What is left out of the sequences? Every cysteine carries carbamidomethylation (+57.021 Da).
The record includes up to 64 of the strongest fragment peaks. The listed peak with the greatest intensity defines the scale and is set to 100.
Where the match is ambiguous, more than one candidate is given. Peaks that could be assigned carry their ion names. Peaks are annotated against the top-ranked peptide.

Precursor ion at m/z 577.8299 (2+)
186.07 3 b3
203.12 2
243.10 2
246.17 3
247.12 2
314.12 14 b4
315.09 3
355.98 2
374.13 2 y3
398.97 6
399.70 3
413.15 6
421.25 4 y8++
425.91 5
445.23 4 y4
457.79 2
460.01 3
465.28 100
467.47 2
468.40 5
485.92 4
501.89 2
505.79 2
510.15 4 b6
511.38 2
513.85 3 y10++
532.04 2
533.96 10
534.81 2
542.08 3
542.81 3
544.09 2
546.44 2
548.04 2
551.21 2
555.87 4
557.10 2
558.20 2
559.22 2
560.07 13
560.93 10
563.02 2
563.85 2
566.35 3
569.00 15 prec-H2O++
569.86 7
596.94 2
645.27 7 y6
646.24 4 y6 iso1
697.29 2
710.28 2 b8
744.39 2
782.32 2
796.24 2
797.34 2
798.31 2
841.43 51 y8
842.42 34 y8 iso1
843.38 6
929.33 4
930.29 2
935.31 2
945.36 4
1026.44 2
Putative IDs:
#1 AGGQPVSLANLK 0.99
Monoisotopic mass: 1153.6455 Da | Cleavages seen: 6 of 11 | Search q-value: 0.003 | Protein match: Tryptophanase (tnaA, Q8XB34) | Position in protein: 200-211 | Organism: Escherichia coli | Order not shown by the fragments: A1-G2, P5-V6, S7-L8, N10-K12

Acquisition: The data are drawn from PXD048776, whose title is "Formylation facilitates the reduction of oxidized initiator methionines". Sample source (organism): Escherichia coli. The study asks how formylation or acetylation of initiator methionines affects their oxidation and their enzymatic reduction by methionine sulfoxide reductases. These two runs appear to be in vitro assays of a formylated MobB N-terminal substrate reduced by MsrA or by MsrB. Recorded for this sample: method: C18 nanoLC, Orbitrap Fusion Lumos, positive mode, DDA CID. Peptides were generated by digestion with trypsin. The technique used to fragment the peptides was CID. Fragment tolerance: 0.5 m/z.